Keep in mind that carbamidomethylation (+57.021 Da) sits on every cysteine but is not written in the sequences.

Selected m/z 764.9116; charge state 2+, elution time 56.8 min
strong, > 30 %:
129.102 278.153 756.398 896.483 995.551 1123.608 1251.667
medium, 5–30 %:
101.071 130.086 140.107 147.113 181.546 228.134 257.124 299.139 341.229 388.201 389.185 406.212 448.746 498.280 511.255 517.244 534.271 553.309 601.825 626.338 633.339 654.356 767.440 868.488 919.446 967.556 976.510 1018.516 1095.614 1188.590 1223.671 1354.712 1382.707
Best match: RK[Propionyl]PDTIEVQQMK
Conf.: good, 90%
Mass error: +0.5 ppm | Matched intensity: 91% | Observed mass: 1527.809 Da | Residues whose order the peaks leave open: R1-K2, P3-D4
Ions assigned: imm Q 101.071 | y1-H2O 129.102 | y1-NH3 130.086 | y1 147.113 | VQ internal 228.134 | QQ internal 257.124 | y2 278.153 | b2 341.229 | y3-H2O 388.201 | y3-NH3 389.185 | y3 406.212 | b7^2 448.746 | b8^2 498.280 | y4-NH3 517.244 | y4 534.271 | b4 553.309 | b10^2 626.338 | y5 633.339 | b5 654.356 | p-NH3^2 756.398 | b6 767.440 | a7 868.488 | b7 896.483 | a8 967.556 | y8 976.510 | b8 995.551 | a9 1095.614 | b9 1123.608 | y10 1188.590 | a10 1223.671 | b10 1251.667 | y11-H2O 1354.712 | b11 1382.707

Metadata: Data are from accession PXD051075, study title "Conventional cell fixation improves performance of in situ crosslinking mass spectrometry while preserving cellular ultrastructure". Organisms in this study: Escherichia coli and Homo sapiens. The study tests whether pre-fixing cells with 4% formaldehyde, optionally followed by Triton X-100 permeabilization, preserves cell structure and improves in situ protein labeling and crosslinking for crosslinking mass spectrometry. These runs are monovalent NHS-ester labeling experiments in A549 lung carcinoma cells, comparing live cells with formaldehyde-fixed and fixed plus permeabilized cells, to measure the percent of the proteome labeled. Sample conditions: strain: A549; material: cells; treatment: 4% formaldehyde fixation; dose: 1 mM labeling reagent; time: 30 min labeling; medium: Ham's F-12K with 10% FBS. Peptides were produced with trypsin as the protease. Fragment spectra were generated by HCD and measured on Orbitrap Eclipse.